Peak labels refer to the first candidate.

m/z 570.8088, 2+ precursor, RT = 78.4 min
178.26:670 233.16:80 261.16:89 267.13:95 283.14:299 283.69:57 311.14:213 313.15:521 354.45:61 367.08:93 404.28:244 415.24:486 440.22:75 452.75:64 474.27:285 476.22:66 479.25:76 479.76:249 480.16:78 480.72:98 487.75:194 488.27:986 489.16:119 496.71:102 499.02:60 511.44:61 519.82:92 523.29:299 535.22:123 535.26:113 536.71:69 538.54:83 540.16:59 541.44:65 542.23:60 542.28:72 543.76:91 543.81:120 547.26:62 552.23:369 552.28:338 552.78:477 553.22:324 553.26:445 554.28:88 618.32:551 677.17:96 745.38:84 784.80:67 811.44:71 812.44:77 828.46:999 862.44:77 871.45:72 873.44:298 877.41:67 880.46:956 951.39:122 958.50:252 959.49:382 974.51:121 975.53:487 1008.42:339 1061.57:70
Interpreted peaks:
313.15: y(2) +FF
523.29: y(4) +PL
880.46: y(7) +KND
261.16: b(2) +LF
618.32: b(5) +KND
828.46: b(7) +PL
975.53: b(8) +F
488.27: b(8)++
862.44: y(7)-H2O
811.44: b(7)-NH3
958.50: b(8)-NH3
479.76: b(8)-NH3++
233.16: a(2)
Plausible peptides:
1) LFKNDPLFF, probability 0.99
Modifications: none | Monoisotopic mass: 1139.6015 Da | Error: +1.3 ppm | Backbone bonds with an ion: 4 of 8 | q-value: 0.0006 | Order not shown by the fragments: L1-F2, K3-D5, P6-L7

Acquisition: The sample was prepared from Homo sapiens. Conditions of this sample: material: brain tumor tissue; clinical group: medulloblastoma; extract: HLA class I immunoprecipitation (W6/32). No protease was added before measurement. Data were collected with CID fragmentation on Orbitrap Fusion Lumos.